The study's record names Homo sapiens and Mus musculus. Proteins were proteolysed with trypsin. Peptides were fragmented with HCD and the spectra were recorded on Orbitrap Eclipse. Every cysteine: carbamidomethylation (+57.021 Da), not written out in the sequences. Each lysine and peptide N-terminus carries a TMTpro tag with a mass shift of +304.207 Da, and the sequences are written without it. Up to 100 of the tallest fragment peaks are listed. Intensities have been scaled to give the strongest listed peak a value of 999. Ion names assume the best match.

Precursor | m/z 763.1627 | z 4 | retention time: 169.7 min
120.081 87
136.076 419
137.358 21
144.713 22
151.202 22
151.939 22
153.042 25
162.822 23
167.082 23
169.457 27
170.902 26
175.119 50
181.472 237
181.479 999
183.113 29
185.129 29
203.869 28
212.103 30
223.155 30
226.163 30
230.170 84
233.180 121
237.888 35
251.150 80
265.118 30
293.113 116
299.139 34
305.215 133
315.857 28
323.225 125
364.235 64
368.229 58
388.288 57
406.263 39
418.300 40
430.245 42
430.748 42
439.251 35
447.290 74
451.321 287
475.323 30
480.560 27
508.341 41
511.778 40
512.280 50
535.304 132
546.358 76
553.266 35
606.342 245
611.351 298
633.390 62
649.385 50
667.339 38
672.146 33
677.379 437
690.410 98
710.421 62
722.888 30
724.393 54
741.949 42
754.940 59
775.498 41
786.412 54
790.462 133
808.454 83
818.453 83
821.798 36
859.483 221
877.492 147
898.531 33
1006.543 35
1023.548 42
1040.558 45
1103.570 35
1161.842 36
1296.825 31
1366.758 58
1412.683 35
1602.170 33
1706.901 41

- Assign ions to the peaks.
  {"b4": 677.379, "imm Y": 136.076, "y2": 611.351, "y1": 451.321, "b3": 606.342, "y11++": 859.483, "b6": 877.492, "b5": 790.462, "tag ion": 305.215, "b2": 535.304, "imm F": 120.081, "int(LIH)": 364.235, "y3": 710.421, "a4": 649.385, "b7": 1040.558, "b1": 406.263, "int(YEFL)": 553.266, "y1++": 226.163}

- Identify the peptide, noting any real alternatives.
  TEAALSYYEFLIHIQQQVCK (prob. 0.99)

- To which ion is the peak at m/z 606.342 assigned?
  That peak, m/z 606.342, is b3: the first 3 residues (TEA), charge 1+.

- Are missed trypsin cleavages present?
  No missed sites.

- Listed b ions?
  b1, b2, b3, b4, b5, b6 and b7.